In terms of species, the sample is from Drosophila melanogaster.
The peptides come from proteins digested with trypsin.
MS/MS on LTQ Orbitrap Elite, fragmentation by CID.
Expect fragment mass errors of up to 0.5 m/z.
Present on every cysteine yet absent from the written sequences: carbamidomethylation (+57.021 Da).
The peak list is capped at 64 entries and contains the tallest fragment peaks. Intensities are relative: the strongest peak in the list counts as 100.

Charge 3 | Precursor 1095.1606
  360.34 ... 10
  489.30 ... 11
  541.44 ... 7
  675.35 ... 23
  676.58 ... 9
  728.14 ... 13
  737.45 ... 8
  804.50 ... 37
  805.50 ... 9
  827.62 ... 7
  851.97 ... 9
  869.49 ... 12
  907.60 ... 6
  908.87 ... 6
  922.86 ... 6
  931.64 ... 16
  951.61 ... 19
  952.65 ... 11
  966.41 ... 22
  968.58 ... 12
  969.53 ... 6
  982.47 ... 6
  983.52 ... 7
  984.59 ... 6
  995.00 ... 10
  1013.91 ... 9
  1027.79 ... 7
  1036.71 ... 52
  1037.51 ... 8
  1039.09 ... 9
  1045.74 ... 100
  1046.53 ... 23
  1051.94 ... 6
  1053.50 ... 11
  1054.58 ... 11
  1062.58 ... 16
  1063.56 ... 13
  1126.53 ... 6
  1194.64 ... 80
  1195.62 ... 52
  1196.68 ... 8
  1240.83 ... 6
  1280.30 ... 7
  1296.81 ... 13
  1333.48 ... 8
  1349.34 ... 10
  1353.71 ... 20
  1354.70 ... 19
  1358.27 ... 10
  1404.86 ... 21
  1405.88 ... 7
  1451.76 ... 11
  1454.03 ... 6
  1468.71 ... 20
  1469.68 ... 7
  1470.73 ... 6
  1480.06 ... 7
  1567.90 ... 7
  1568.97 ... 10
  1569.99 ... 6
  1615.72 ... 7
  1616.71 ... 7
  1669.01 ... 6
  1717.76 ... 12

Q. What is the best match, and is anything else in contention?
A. LPDDEQFHVLPLYTM(ox)DGTDEFESVEGQR, probability 0.99

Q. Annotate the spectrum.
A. 1045.74: y18^2 | 1194.64: b10 | 1195.62: y10 | 804.50: y7 | 675.35: y6 | 966.41: b16^2 | 1404.86: b12 | 1468.71: y13 | 1353.71: y12 | 1354.70: y12 isotope | 951.61: y8 | 1062.58: y9-H2O | 931.64: y16-H2O^2 | 1296.81: y11 or b22-NH3^2 | 952.65: y8 isotope | 489.30: y4 | 1451.76: y13-NH3 | 360.34: y3 | 805.50: y7 isotope | 1196.68: y10 isotope | 1469.68: y13 isotope | 1480.06: y25^2 | 1616.71: y14 isotope | 1615.72: y14 | 1405.88: b12 isotope | 1567.90: b13 | 982.47: b8 | 908.87: b15^2 | 1240.83: b21^2 | 1669.01: b14

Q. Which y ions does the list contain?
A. y3, y4, y6, y7, y8, y10, y12, y13, y14, y18 and y25.

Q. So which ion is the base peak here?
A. Peak m/z 1045.74 -> y18^2: the last 18 residues (PLYTMDGTDEFESVEGQR), charge 2+.

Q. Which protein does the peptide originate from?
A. Methylcytosine dioxygenase TET (Tet, M9NEY8), residues 1912 to 1939.

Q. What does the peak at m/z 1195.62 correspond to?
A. m/z 1195.62 is assigned as y10, that is, the last 10 residues (DEFESVEGQR), charge 1+.